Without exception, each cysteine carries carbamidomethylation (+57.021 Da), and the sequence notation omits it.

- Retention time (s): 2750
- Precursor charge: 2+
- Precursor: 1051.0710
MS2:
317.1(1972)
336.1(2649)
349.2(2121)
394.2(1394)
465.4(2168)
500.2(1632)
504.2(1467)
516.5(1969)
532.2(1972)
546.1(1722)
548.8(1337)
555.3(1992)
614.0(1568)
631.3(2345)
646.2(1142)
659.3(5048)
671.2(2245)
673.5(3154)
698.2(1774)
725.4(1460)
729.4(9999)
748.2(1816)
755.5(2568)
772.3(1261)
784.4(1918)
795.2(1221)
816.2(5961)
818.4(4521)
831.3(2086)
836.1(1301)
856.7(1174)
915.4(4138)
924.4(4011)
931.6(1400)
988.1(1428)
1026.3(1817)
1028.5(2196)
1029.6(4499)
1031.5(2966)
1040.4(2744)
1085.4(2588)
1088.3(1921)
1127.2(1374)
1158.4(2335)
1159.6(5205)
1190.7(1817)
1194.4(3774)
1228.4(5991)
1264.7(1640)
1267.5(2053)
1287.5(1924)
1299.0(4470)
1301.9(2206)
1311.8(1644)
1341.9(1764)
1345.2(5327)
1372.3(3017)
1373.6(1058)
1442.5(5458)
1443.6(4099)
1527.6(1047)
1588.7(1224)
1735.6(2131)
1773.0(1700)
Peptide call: KACADITLAELVSGLEVVGR
P(correct): 0.99
Other contenders: none
Mods: only the fixed ones | Elemental formula: C90H157N25O30S | Monoisotopic mass: 2100.1249 Da | Backbone bonds with an ion: 8 of 19 | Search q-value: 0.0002 | Source protein: Guanine nucleotide-binding protein G(I)/G(S)/G(T) subunit beta-3 (Gnb3, Q61011) | Location: 23-42 | Species: Mus musculus | Precursor neutral mass: 2100.127 Da
Fragment assignments: 729.4 = y7 | 1228.4 = y12 | 816.2 = y8 | 1442.5 = y14 | 659.3 = b6 | 915.4 = y9 | 1443.6 = y14 M+1 | 1372.3 = b13 | 631.3 = a6 | 1158.4 = a11 | 671.2 = y13 2+ | 1028.5 = y10 | 1267.5 = b12-H2O | 546.1 = b5

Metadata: organism=Mus musculus. Enzyme used for proteolysis: trypsin. Instrument: LTQ Orbitrap Velos. Fragment tolerance: 0.5 m/z.